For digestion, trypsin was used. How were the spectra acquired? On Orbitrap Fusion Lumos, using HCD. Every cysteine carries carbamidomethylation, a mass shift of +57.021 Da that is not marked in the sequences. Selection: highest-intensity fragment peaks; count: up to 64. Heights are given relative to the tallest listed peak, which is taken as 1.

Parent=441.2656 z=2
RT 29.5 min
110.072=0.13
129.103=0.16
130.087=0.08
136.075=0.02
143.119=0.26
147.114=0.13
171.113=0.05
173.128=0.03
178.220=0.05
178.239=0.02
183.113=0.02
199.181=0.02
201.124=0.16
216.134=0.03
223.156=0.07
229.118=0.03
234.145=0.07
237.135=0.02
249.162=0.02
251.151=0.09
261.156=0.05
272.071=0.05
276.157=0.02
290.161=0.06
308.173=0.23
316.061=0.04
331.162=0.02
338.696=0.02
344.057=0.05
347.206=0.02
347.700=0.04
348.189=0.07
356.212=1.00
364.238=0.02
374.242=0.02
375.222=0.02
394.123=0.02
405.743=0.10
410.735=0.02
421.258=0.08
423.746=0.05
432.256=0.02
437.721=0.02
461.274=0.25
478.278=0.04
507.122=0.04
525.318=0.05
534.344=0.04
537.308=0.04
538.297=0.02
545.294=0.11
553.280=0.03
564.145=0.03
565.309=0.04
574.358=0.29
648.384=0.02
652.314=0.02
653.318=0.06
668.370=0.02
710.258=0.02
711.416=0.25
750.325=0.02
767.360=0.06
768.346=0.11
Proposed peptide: AVHILNSK - confident, 99%
Theoretical neutral mass: 880.5131 Da
Explained intensity: 72%
Fragment ions: 147.114 y1+, 234.145 y2+, 348.189 y3+, 461.274 y4+, 574.358 y5+, 711.416 y6+, 356.212 y6++, 405.743 y7++, 171.113 b2+, 308.173 b3+, 421.258 b4+, 534.344 b5+, 648.384 b6+, 129.103 y1-H2O+, 130.087 y1-NH3+, 216.134 y2-H2O+, 331.162 y3-NH3+, 347.206 y6-H2O++, 347.700 y6-NH3++, 290.161 b3-H2O+, 143.119 a2+, 432.256 p-H2O++, 223.156 int(HI-CO), 237.135 int(VH), 251.151 int(HI), 364.238 int(HIL), 478.278 int(HILN), 110.072 immonium H